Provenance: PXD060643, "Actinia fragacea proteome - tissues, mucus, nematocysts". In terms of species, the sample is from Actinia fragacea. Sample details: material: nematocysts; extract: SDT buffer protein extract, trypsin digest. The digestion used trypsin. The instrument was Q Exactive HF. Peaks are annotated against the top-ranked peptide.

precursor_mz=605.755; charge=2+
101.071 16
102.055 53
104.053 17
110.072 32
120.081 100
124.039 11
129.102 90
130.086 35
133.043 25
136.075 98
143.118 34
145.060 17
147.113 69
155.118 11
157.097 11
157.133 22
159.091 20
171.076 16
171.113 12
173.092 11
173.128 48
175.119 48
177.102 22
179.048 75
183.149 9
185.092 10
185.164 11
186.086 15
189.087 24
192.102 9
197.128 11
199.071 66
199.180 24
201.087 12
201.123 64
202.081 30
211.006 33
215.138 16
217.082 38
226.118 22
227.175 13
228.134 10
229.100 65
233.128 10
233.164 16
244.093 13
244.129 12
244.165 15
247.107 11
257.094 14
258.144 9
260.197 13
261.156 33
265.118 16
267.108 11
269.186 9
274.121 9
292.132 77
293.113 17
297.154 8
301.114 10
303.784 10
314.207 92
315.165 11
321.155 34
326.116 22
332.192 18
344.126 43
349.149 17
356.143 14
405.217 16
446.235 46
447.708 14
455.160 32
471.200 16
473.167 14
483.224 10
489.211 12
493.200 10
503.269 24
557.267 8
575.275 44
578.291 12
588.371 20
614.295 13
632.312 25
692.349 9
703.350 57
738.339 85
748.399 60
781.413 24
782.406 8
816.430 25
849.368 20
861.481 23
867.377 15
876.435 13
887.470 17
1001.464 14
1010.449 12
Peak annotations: 136.075 -> immonium Y, 129.102 -> y1-H2O, 738.339 -> y6, 147.113 -> y1, 229.100 -> a2, 102.055 -> immonium E, 446.235 -> y4, 575.275 -> y5, 344.126 -> b3, 130.086 -> y1-NH3, 261.156 -> y2, 455.160 -> b4-H2O, 326.116 -> b3-H2O, 849.368 -> y7-H2O, 332.192 -> y3, 867.377 -> y7, 473.167 -> b4, 257.094 -> b2, 244.129 -> y2-NH3, 315.165 -> y3-NH3, 557.267 -> y5-H2O
Leading candidate: C[+39.9949]LSEYENANK
ID confidence: 75%
Runners-up: nothing close
Precursor neutral mass: 1209.495 Da